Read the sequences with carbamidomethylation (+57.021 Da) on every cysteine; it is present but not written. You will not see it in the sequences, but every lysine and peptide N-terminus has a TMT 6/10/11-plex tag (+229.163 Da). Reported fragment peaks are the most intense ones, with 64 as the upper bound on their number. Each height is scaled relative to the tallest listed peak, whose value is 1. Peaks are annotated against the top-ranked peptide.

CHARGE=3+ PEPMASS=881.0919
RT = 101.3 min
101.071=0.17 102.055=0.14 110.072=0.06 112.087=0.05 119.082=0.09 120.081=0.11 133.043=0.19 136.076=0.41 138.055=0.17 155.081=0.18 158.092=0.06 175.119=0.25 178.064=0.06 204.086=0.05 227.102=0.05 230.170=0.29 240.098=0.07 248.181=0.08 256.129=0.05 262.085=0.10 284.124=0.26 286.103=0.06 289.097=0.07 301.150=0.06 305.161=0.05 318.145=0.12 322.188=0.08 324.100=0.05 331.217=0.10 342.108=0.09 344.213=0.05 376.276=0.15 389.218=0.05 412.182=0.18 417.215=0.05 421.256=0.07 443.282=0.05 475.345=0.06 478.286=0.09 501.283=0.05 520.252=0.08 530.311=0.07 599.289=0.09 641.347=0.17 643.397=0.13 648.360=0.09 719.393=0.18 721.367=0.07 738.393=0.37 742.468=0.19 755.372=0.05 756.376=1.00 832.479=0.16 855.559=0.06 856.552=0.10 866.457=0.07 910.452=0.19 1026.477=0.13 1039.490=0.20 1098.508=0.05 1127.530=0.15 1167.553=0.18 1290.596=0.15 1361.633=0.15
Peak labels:
m/z 175.119: y_1 +R
m/z 322.188: y_2 +F
m/z 421.256: y_3 +V
m/z 738.393: y_6 +PGY
m/z 866.457: y_7 +Q
m/z 1026.477: y_8 +C
m/z 1127.530: y_9 +T
m/z 1290.596: y_10 +Y
m/z 1361.633: y_11 +A
m/z 331.217: b_1 +T
m/z 478.286: b_2 +F
m/z 641.347: b_3 +Y
m/z 756.376: b_4 +D
m/z 910.452: b_6 +PG
m/z 1039.490: b_7 +E
m/z 1167.553: b_8 +Q
m/z 158.092: y_1-17
m/z 305.161: y_2-17
m/z 721.367: y_6-17
m/z 155.081: PG internal
m/z 262.085: TC internal
m/z 284.124: PGE internal
m/z 289.097: CQ internal
m/z 318.145: PGY internal
m/z 412.182: PGEQ internal
m/z 417.215: PGYV internal
m/z 101.071: immonium Q
m/z 102.055: immonium E
m/z 112.087: immonium R-17
m/z 120.081: immonium F
m/z 133.043: immonium C(cam)
m/z 136.076: immonium Y
m/z 230.170: intact tag
Proposed sequence: TFYDPGEQIAYTCQPGYVFR [99%]
Mods: only the fixed ones | Cleavages seen: 16 of 19 | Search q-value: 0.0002 | Residues the ladder does not order: P5-G6, P15-Y17

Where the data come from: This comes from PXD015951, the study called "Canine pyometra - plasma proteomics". The sample under study is from Canis lupus familiaris. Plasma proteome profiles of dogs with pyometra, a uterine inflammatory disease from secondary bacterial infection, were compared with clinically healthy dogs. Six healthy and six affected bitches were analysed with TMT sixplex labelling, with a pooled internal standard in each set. Sample conditions: material: blood plasma. Digestion of the proteins employed trypsin. Instrument used: Q Exactive Plus.